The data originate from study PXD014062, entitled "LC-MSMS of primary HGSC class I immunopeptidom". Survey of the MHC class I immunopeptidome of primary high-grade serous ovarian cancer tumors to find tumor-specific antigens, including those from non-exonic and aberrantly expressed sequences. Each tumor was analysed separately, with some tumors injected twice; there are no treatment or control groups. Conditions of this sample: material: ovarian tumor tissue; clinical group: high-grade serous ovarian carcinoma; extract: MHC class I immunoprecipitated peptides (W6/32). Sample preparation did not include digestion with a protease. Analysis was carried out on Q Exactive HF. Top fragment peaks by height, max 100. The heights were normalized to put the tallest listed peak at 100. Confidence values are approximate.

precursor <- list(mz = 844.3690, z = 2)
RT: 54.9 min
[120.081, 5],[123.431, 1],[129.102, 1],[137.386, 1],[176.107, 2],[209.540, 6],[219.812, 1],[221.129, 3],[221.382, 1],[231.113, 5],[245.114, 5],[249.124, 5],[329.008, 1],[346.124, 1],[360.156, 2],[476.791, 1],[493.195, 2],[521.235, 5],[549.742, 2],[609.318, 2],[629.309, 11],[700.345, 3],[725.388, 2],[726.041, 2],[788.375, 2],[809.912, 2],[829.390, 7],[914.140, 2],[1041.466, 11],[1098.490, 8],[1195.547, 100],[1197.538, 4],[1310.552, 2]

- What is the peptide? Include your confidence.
  1. FTEDPGPDEAPRMPE	99%

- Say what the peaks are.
  immonium F = 120.081; a2 = 221.129; b2-H2O = 231.113; y2 = 245.114; b2 = 249.124; int. TED = 346.124; b3-H2O = 360.156; b4 = 493.195; y9^2+ = 521.235; y10^2+ = 549.742; y5 = 629.309; y6 = 700.345; y7 = 829.390; y9 = 1041.466; y10 = 1098.490; y11 = 1195.547; y12 = 1310.552

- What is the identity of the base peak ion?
  Assignment for m/z 1195.547: y11, i.e. the last 11 residues (PGPDEAPRMPE), charge 1+.